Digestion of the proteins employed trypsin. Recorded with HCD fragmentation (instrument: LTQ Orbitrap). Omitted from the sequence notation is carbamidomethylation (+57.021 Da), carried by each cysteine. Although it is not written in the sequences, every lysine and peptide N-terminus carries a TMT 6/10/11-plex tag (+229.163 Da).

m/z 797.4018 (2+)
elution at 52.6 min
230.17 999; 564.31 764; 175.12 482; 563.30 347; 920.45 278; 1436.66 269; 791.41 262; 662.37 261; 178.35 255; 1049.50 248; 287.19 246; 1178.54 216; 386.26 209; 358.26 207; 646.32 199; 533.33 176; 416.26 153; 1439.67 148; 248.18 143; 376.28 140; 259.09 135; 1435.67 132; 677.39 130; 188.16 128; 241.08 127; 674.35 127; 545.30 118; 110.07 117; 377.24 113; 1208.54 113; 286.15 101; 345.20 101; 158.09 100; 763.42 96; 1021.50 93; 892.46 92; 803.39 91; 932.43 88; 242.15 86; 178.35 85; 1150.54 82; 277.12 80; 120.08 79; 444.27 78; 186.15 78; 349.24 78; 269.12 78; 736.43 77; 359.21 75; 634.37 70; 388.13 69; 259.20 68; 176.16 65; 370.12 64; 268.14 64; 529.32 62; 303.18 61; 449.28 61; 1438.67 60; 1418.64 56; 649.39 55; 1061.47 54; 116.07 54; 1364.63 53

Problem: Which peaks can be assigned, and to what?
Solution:
- 120.08: F immonium
- 158.09: y1-17
- 175.12: y1
- 230.17: intact tag
- 259.20: a1
- 286.15: y2-17
- 287.19: b1
- 303.18: y2
- 358.26: a2
- 370.12: internal-EEE-18
- 386.26: b2
- 388.13: internal-EEE
- 416.26: y3
- 533.33: b3
- 545.30: y4
- 634.37: a4
- 662.37: b4
- 674.35: y5
- 763.42: a5
- 791.41: b5
- 803.39: y6
- 892.46: a6
- 920.45: b6
- 932.43: y7
- 1021.50: a7
- 1049.50: b7
- 1061.47: y8
- 1150.54: a8
- 1178.54: b8
- 1208.54: y9

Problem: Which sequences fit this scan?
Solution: GVFEEEEELQR [0.99]